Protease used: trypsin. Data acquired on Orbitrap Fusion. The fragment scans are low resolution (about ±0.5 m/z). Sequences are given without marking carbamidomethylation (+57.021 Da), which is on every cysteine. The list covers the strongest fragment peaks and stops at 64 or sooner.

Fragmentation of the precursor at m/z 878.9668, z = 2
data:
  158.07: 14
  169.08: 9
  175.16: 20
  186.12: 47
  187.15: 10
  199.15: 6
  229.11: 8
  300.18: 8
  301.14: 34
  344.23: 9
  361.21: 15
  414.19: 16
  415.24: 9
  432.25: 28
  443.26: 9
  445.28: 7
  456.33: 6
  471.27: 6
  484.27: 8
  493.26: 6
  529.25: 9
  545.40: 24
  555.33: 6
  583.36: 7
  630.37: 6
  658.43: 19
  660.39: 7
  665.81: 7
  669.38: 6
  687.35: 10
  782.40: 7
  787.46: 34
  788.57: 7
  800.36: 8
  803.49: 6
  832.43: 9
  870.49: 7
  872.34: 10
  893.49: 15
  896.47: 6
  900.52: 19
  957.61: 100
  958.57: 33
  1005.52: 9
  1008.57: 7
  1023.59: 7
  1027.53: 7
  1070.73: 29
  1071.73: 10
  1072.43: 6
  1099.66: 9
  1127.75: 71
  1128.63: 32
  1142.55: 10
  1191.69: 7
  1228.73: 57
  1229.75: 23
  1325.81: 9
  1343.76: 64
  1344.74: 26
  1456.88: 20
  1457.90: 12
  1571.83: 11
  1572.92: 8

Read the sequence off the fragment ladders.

The neutral mass of the precursor (m/z 878.9668, 2+) is 1755.919 Da.

y series, read from the C-terminus, beginning at water plus a proton (19.018):
y1 175.16: +156.14 = R
y2 361.21: +186.05 = W
y3 432.25: +71.04 = A
y4 545.40: +113.15 = L/I
y5 658.43: +113.03 = L/I
y6 787.46: +129.03 = E
y7 900.52: +113.06 = L/I
y8 957.61: +57.09 = G
y9 1070.73: +113.12 = L/I
y10 1127.75: +57.02 = G
y11 1228.73: +100.98 = T
y12 1343.76: +115.03 = D
y13 1456.88: +113.12 = L/I
y14 1571.83: +114.95 = D
Intact peptide (MH+) less the final y ion: 185.10 = possibly A + N, or G + K/Q (order not shown)

From the N-terminus, the b series, with one proton (1.007) as its origin:
b2 186.12: +185.11 = possibly A + N, or G + K/Q (order not shown)
b3 301.14: +115.02 = D
b4 414.19: +113.05 = L/I
b5 529.25: +115.06 = D
b6 630.37: +101.12 = T
b7 687.35: +56.98 = G
b8 800.36: +113.01 = L/I
b ion 1099.66: +299.30 = possibly L/I + W (order not shown)
b ion 1325.81: +226.15 = possibly E + P, or L/I + L/I (order not shown)
Taking water and the last b ion from MH+ leaves 413.11 = an unresolved gap

Putting the steps together: [185.11]DLDTGLGLELLAWR. This is not a full sequence. Leu and Ile weigh the same, so both are written L.

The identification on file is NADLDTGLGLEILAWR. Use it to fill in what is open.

The gap of 185.11 is NA, calculated 185.080.
Calculated mass 1755.916 Da; observed 1755.919 Da.

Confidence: firm
Interpreted peaks: y1 +R at 175.16, y2 +W at 361.21, y3 +A at 432.25, y4 +L at 545.40, y5 +I at 658.43, y6 +E at 787.46, y7 +L at 900.52, y8 +G at 957.61, y9 +L at 1070.73, y10 +G at 1127.75, y11 +T at 1228.73, y12 +D at 1343.76, y13 +L at 1456.88, y14 +D at 1571.83, b2 +NA at 186.12, b3 +D at 301.14, b4 +L at 414.19, b5 +D at 529.25, b6 +T at 630.37, b7 +G at 687.35, b8 +L at 800.36, b11 +GLE at 1099.66, b13 +IL at 1325.81, y2-NH3 at 344.23, y10-H2O^2 at 555.33, b2-NH3 at 169.08, b7-H2O at 669.38, b8-H2O at 782.40, a2 or y1-NH3 at 158.07, y6+i at 788.57, y8+i at 958.57, y9+i at 1071.73, y10+i at 1128.63, y11+i at 1229.75, y12+i at 1344.74, y13+i at 1457.90, y14+i at 1572.92